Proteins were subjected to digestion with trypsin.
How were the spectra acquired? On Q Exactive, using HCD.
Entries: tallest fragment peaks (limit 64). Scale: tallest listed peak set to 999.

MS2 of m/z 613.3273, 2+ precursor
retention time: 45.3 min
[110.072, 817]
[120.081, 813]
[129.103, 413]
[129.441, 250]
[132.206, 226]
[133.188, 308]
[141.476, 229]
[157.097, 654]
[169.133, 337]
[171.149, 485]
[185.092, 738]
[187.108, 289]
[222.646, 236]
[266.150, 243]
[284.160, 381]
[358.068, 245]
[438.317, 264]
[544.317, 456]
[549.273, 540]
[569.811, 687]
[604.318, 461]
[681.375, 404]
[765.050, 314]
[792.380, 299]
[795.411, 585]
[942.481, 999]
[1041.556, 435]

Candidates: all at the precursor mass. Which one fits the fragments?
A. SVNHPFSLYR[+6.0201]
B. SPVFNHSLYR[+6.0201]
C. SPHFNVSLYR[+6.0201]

Answer: B

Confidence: 0.99
Ions assigned:
544.317 y4
681.375 y5
795.411 y6
942.481 y7
1041.556 y8
569.811 y9++
185.092 b2
284.160 b3
266.150 b3-H2O
157.097 a2
604.318 precursor-H2O++
110.072 imm H
120.081 imm F